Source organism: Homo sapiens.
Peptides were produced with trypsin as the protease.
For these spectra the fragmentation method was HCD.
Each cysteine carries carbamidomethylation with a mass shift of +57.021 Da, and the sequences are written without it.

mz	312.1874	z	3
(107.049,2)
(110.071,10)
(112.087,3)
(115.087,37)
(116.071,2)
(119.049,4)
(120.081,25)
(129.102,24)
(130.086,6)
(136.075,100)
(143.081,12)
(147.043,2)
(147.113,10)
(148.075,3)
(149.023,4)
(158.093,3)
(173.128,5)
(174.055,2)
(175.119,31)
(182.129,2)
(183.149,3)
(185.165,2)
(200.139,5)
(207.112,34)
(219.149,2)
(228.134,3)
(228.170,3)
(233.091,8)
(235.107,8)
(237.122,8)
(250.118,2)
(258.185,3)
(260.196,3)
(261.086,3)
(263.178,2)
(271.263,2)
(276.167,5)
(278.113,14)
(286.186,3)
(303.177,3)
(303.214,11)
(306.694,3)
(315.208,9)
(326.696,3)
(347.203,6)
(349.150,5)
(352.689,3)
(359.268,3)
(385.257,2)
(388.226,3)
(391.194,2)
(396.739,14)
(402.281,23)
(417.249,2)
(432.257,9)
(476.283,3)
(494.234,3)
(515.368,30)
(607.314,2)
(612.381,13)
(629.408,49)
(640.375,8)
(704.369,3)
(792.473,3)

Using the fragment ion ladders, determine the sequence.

The precursor has m/z 312.1874 and charge 3+, which gives a neutral mass of 933.540 Da.

The y series is read from the C-terminus and starts from water plus a proton (19.018):
y1 175.119: +156.101 = R
y2 303.214: +128.095 = K
y3 402.281: +99.067 = V
y4 515.368: +113.087 = L/I
y5 629.408: +114.040 = N
y6 792.473: +163.065 = Y
MH+ minus the last y ion: 142.07 = a mass that would fit A + A

Result: (142.07 Da)YNLVKR, incomplete where a mass is shown. Any L could be I.

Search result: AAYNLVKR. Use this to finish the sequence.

142.07 Da is AA, whose residues add up to 142.074.
Peptide mass: 933.540 Da (calculated).

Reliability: confident, 99%
Fragment annotation: 112.087 = imm. R-NH3 | 115.087 = a2 | 136.075 = imm. Y | 143.081 = b2 | 158.093 = y1-NH3 | 175.119 = y1 | 200.139 = internal-NL-CO | 207.112 = internal-AY-CO | 228.134 = internal-NL | 228.170 = internal-VK | 235.107 = internal-AY | 250.118 = internal-YN-CO | 258.185 = y4^2 | 278.113 = internal-YN | 286.186 = y2-NH3 | 303.214 = y2 | 306.694 = y5-NH3^2 | 315.208 = y5^2 | 349.150 = internal-AYN | 385.257 = y3-NH3 | 388.226 = y6-NH3^2 | 391.194 = internal-YNL | 396.739 = y6^2 | 402.281 = y3 | 432.257 = y7^2 | 515.368 = y4 | 612.381 = y5-NH3 | 629.408 = y5 | 792.473 = y6